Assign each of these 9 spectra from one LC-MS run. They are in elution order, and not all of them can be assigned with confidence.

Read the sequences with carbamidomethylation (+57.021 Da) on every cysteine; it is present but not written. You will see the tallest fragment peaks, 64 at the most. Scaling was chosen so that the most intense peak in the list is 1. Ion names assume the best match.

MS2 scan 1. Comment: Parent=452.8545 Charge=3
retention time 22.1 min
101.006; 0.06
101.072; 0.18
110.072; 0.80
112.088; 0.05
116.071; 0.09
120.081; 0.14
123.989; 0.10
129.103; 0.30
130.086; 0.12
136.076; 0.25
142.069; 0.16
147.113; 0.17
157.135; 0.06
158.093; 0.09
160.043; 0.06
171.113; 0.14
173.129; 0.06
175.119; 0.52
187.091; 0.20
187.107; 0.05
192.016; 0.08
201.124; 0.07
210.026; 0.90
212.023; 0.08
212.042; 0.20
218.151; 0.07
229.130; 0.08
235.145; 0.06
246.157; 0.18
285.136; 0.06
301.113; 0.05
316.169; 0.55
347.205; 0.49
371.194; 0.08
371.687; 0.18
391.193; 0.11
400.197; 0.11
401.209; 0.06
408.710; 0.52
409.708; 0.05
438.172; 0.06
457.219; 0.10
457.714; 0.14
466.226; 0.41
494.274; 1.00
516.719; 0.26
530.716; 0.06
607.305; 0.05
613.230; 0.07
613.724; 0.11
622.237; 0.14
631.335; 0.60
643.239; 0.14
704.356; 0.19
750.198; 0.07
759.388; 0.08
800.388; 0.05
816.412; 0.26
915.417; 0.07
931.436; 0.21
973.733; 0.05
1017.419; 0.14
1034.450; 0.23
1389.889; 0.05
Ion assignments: no ion series assigned
Proposed sequence: none found

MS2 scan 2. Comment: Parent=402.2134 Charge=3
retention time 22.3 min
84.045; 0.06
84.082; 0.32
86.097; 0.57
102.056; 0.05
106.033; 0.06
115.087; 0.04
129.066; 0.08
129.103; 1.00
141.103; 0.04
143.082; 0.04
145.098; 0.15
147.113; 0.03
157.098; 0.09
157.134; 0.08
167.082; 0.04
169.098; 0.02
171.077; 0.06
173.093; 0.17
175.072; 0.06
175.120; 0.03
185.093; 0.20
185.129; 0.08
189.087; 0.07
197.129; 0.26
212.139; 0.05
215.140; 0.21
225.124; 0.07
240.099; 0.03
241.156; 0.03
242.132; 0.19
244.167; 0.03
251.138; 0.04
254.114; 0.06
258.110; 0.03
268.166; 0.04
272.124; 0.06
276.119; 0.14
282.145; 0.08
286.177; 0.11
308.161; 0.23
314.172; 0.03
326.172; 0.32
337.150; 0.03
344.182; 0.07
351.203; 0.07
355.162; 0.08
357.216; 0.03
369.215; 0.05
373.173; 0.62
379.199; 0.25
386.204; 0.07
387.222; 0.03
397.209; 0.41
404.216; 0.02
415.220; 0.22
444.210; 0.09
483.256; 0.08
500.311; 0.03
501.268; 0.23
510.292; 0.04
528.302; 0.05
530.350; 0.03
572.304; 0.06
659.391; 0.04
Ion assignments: no ion series assigned
Proposed sequence: no peptide assigned

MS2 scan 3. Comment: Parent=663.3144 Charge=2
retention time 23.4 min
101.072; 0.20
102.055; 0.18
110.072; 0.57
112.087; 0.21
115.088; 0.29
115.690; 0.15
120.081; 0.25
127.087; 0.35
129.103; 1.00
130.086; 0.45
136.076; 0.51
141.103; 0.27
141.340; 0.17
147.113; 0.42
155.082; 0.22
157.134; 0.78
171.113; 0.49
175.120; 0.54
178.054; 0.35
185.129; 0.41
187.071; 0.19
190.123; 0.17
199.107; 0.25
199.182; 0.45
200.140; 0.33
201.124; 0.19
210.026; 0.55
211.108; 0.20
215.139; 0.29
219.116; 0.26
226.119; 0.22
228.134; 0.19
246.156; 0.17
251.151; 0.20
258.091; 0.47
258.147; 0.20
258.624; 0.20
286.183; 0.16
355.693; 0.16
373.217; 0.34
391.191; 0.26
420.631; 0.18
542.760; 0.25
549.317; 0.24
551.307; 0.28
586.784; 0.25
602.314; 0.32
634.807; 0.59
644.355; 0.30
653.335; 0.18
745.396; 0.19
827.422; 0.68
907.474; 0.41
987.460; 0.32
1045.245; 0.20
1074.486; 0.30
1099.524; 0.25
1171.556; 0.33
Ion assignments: no ion series assigned
Proposed sequence: unknown

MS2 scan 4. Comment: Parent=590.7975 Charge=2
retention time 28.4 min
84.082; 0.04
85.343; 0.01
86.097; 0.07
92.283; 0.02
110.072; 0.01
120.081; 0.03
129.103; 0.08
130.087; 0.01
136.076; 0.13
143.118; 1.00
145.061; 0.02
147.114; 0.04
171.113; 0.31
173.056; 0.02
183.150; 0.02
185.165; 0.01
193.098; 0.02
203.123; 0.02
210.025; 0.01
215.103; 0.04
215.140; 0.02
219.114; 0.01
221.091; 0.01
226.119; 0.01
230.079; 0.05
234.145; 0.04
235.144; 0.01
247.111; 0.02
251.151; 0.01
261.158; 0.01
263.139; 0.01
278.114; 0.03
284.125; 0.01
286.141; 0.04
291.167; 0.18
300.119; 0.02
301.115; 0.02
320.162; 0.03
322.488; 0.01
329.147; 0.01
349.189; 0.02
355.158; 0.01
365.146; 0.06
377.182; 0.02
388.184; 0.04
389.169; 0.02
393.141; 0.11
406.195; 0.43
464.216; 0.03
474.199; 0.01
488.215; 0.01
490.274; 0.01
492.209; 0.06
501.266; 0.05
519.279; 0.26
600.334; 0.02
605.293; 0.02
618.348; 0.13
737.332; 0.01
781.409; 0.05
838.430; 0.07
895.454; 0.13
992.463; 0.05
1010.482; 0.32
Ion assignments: no ion series assigned
Proposed sequence: no peptide assigned

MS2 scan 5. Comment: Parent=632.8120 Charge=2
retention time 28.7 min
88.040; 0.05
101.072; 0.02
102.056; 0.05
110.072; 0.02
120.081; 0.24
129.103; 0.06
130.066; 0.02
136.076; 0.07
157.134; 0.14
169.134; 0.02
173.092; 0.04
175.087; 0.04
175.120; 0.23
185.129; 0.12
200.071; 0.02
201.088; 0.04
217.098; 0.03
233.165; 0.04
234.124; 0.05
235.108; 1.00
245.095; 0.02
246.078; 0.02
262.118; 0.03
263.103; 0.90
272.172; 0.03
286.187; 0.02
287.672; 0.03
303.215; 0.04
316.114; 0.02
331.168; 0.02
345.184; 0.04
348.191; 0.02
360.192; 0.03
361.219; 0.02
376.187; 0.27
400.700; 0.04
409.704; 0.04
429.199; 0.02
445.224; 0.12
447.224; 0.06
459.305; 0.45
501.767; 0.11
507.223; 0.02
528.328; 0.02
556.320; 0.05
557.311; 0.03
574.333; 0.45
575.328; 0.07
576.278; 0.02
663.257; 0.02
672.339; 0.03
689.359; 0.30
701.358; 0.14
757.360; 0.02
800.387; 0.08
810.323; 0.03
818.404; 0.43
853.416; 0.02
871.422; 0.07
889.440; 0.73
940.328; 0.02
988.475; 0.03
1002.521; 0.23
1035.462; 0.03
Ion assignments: no ion series assigned
Proposed sequence: unknown

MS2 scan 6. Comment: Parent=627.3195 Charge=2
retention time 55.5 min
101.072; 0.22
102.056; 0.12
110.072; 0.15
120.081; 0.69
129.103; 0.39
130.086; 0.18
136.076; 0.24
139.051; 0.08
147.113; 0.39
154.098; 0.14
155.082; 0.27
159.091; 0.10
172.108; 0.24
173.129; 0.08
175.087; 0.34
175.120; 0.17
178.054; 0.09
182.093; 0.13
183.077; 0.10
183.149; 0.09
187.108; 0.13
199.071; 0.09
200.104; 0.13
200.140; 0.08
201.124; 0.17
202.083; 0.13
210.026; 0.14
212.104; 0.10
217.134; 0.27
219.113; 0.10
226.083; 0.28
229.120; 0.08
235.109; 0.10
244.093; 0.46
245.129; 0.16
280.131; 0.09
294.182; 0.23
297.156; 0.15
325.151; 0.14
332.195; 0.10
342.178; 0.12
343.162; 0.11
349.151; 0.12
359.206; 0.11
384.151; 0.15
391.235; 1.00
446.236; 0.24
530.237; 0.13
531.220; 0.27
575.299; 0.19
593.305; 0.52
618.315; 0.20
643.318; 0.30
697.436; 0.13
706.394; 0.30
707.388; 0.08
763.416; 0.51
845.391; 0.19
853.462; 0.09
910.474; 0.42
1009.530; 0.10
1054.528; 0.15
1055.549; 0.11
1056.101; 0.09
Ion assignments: no ion series assigned
Proposed sequence: no peptide assigned

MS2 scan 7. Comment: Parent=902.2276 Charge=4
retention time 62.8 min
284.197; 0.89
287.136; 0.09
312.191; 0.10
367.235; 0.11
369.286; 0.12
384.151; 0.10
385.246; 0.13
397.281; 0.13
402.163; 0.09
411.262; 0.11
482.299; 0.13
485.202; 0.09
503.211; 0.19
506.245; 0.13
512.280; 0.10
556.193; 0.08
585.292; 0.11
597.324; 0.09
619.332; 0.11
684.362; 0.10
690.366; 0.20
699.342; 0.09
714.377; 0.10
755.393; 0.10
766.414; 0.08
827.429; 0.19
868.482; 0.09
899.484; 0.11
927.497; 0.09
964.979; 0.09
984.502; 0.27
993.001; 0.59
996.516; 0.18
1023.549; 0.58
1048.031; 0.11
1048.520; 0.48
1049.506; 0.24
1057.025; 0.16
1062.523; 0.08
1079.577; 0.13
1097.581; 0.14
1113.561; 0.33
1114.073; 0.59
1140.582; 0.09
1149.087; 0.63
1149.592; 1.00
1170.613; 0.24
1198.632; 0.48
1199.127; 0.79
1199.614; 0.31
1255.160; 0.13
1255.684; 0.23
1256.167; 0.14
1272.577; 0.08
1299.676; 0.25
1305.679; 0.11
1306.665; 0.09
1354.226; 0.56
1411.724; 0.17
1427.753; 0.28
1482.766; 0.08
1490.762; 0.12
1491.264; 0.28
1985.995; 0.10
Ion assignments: no ion series assigned
Proposed sequence: unassigned

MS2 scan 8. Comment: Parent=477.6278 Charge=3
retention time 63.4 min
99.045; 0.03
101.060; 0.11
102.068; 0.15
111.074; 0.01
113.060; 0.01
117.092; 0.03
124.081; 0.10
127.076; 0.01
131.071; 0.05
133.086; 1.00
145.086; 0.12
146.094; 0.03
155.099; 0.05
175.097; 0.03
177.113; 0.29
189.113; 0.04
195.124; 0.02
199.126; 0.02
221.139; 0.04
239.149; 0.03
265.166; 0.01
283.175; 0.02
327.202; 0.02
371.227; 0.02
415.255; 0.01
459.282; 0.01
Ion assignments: no ion series assigned
Proposed sequence: unidentified

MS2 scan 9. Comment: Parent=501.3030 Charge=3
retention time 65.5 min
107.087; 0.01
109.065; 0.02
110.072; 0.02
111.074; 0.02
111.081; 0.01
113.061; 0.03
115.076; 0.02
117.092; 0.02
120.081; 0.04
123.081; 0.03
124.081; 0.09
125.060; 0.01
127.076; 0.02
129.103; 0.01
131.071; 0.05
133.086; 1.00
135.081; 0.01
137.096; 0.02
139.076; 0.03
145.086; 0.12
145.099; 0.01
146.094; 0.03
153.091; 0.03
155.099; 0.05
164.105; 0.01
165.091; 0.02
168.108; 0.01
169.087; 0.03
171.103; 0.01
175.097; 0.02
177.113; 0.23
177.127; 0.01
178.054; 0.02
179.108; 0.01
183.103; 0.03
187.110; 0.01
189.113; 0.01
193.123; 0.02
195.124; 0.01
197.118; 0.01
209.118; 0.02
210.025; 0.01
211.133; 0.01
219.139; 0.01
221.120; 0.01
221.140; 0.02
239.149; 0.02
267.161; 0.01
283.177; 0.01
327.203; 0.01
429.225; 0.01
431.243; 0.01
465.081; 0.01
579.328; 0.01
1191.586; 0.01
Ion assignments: no ion series assigned
Proposed sequence: unassigned

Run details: The sample is from Fusarium graminearum. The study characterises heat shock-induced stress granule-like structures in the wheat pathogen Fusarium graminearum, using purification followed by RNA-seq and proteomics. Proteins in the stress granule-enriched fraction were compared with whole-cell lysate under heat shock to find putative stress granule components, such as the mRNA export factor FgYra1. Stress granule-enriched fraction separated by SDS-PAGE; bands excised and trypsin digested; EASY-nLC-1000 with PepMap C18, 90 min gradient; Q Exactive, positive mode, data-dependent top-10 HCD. Conditions of this sample: extract: stress granule-enriched fraction. Protein cleavage by trypsin. Note that the instrument was Q Exactive.